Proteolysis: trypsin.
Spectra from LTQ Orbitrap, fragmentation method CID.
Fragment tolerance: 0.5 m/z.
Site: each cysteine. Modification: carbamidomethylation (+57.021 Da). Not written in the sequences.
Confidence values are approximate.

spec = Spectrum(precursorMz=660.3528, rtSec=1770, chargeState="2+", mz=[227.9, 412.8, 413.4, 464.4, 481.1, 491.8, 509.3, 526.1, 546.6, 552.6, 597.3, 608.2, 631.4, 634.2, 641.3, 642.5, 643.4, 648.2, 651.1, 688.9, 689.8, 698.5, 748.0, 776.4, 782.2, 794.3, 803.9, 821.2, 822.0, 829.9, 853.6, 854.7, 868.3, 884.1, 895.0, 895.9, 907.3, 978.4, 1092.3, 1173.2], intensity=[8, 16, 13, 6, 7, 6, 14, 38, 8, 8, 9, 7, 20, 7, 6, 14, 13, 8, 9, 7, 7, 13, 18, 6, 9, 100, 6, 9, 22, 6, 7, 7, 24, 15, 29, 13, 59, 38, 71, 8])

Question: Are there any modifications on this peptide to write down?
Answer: No.

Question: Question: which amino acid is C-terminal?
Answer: The residue is lysine (K).

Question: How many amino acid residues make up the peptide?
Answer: 12 residues in total.

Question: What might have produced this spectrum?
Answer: {"NLNAIYNADLAK": "99%"}

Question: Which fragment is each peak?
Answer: 794.3 y7+; 1092.3 y10+; 907.3 y8+; 526.1 b5+; 978.4 y9+; 651.1 p-H2O++; 546.6 y10++; 227.9 b2+

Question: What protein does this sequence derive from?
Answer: Heliorhodopsin HeR (C8U37_10652, A0A2T5IM70), residues 95 to 106.